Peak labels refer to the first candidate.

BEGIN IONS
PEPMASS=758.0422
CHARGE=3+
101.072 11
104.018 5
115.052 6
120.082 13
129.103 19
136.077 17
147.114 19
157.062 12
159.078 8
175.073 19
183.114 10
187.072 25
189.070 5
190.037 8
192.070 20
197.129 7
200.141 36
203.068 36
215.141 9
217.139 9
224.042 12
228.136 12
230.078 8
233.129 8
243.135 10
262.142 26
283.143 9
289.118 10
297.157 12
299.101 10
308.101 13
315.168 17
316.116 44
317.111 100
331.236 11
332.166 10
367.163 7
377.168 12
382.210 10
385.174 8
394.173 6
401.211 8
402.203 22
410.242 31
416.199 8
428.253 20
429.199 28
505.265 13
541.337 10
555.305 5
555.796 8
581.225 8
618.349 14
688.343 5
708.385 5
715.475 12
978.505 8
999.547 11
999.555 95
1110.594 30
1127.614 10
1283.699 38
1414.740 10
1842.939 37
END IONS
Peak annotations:
* 101.072 = imm. Q
* 129.103 = y1-H2O+
* 147.114 = y1+
* 175.073 = a2+
* 203.068 = b2+
* 262.142 = y2+
* 283.143 = int. PNA
* 289.118 = a3+
* 299.101 = b3-H2O+
* 316.116 = int. GEE
* 317.111 = b3+
* 377.168 = y3+
* 382.210 = int. GVQP
* 416.199 = int. MGVQ
* 429.199 = int. IGEE
* 505.265 = y4+
* 555.305 = y10-H2O++
* 555.796 = y10-NH3++
* 618.349 = y5+
* 999.547 = y9+
* 1110.594 = y10-NH3+
* 1127.614 = y10+
* 1283.699 = y12+
* 1414.740 = y13+
* 1842.939 = y17+
Likeliest peptide: SDNIGEEIMGVQPNAVLKDDK
Confidence: confident
Molecular formula: C95H158N26O36S
Error: -0.2 ppm
Share of listed intensity explained: 50%
Bond coverage: 12 of 20
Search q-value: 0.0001
Protein match: Uncharacterized protein YtoQ (ytoQ, O34305)
Location: 42-62
Organism: Bacillus subtilis

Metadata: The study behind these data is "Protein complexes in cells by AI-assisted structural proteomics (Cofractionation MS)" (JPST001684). The specimen is from Bacillus subtilis subsp. subtilis str. 168. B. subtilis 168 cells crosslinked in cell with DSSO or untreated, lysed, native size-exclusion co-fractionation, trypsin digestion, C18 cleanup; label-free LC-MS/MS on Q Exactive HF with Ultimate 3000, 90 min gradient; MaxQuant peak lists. Sample details: strain: 168. The digest was prepared with trypsin.